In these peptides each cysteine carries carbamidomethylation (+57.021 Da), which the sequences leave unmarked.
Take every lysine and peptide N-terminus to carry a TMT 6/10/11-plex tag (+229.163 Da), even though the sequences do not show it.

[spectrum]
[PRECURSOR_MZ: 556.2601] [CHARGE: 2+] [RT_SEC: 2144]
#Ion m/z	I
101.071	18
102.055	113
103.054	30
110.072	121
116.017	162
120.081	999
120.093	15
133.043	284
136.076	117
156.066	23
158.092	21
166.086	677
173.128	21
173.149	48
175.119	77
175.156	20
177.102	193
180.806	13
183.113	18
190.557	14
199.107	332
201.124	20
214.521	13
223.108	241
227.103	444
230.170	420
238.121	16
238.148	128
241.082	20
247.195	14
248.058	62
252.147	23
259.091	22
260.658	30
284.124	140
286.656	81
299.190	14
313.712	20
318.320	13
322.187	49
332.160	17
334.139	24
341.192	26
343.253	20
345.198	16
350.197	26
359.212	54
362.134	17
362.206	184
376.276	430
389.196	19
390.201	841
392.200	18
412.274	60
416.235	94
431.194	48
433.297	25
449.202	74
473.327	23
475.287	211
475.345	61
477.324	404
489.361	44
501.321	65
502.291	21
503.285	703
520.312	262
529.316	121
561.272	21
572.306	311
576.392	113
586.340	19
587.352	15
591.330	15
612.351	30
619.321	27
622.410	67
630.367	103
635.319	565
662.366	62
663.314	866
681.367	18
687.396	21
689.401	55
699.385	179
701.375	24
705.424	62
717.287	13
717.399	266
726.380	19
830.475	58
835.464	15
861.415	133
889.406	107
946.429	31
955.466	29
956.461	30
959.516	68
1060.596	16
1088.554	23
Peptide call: CLCPEGF (confidence 90%)
Calculated mass: 1110.5041 Da
Cleavages seen: 5 of 6
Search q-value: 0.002
Measured neutral mass: 1110.506 Da
Cleavage: one end was not made by the enzyme
Order not fixed by the main ion series: P4-E5
Identified fragments:
120.08,imm F
663.31,b3
390.20,b1
503.29,b2
166.09,y1
635.32,a3
227.10,int PE
230.17,cleaved tag
199.11,int PE-CO
133.04,imm C(cam)
223.11,y2
475.29,a2
362.21,a1
284.12,int PEG
861.42,a5
102.06,imm E
889.41,b5
449.20,y4
431.19,y4-H2O
946.43,b6
334.14,y3-H2O

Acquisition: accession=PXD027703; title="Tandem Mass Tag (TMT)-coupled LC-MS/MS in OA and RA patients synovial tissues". Taxonomy: Homo sapiens. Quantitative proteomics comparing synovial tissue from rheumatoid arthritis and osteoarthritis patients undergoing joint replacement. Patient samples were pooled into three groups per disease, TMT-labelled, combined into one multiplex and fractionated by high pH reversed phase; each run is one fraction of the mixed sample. Sample conditions: run type: fraction series; material: synovial tissue; mixed groups: rheumatoid arthritis pools and osteoarthritis pools; extract: high pH reversed-phase peptide fraction. The digesting enzyme was trypsin. Instrument: Q Exactive (fragmentation by HCD).